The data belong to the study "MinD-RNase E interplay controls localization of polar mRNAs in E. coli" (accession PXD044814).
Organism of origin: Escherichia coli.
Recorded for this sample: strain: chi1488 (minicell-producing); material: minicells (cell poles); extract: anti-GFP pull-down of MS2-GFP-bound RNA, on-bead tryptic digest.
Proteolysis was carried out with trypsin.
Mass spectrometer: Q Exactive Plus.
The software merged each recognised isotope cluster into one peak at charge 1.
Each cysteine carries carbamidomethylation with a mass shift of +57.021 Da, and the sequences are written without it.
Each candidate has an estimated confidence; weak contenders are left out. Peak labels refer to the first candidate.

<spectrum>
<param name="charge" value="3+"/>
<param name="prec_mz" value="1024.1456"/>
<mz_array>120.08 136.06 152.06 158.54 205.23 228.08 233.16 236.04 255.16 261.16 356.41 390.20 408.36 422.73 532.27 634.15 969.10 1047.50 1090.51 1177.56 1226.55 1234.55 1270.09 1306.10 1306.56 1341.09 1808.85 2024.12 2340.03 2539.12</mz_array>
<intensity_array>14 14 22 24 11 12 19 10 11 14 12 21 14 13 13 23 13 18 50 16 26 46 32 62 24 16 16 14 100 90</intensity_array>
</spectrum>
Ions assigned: y20²⁺ 1090.51, y21 +C 2340.03, y22²⁺ +Q 1234.55, y23 +A 2539.12, y23²⁺ 1270.09, y25²⁺ +AA 1341.09, b2 +LF 261.16, b3 +E 390.20, b5 +AA 532.27, y9-H2O 1047.50, y10-NH3 1177.56, y11-NH3 1306.56, a2 233.16, imm. F 120.08
What it could be:
- LFEAAAQCSGILAGCTPEEEKGLQDYGR (tentative, 60%)
- other (tentative, 40%)